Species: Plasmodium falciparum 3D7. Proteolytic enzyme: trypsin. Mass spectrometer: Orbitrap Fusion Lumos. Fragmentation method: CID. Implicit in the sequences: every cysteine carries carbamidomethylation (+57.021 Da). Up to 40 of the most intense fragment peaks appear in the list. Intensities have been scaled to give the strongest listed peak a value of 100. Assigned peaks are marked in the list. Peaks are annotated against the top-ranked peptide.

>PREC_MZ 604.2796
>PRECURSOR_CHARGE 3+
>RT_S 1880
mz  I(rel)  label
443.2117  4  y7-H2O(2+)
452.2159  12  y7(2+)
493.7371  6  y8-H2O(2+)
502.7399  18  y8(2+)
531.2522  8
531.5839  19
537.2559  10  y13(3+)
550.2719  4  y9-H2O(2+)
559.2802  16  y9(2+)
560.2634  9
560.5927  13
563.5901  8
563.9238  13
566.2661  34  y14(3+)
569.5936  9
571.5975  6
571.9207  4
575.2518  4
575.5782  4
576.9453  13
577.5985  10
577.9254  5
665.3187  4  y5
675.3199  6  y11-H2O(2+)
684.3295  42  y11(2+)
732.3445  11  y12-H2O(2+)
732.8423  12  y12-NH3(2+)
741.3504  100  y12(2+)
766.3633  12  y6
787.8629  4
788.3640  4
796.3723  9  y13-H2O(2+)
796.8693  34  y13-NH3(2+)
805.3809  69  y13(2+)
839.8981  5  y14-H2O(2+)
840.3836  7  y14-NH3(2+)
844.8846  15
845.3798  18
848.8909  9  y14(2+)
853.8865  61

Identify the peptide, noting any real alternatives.
NSQNYSLTHTEEM(ox)IK
Estimated confidence: confident